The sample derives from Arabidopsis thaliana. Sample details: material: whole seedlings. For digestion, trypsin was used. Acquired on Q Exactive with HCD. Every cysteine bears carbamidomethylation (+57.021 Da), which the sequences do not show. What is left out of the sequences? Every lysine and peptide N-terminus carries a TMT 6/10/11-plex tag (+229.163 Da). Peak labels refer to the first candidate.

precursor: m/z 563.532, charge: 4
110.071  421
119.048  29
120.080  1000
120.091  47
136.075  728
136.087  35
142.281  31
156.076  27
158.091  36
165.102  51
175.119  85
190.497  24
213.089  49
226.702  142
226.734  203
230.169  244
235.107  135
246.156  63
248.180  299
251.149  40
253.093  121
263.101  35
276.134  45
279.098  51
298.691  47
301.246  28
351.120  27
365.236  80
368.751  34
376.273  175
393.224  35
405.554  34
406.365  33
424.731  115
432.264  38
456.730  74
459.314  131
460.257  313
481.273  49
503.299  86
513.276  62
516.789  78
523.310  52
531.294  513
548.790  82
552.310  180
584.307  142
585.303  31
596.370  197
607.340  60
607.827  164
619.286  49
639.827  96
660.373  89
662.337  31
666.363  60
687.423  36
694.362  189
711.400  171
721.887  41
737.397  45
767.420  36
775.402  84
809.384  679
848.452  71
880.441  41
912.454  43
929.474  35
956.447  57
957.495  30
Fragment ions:
y1: 376.273
y2: 523.310
y3: 660.373
y4: 775.402
y5: 912.454
y5++: 456.730
y6++: 513.276
y7++: 548.790
y8++: 584.307
y10++: 721.887
b2: 460.257
b3: 531.294
b4: 694.362
b5: 809.384
b6: 956.447
y2-CH4SO: 459.314
y3-CH4SO: 596.370
y4-CH4SO: 711.400
y5-CH4SO: 848.452
y5-CH4SO++: 424.731
y6-CH4SO++: 481.273
y7-CH4SO++: 516.789
y8-CH4SO++: 552.310
y9-NH3++: 639.827
a2: 432.264
a3: 503.299
a4: 666.363
AY internal: 235.107
LH internal: 251.149
HD internal: 253.093
DF internal: 263.101
FQ internal: 276.134
YD internal: 279.098
AALH internal: 393.224
imm. H: 110.071
imm. F: 120.080
imm. Y: 136.075
intact tag: 230.169
Peptide: TEAYDFQAALHDHM[Oxidation]K
Certainty: 0.99
PTMs: oxidation on M14; Share of listed intensity explained: 77%; Observed mass: 2250.099 Da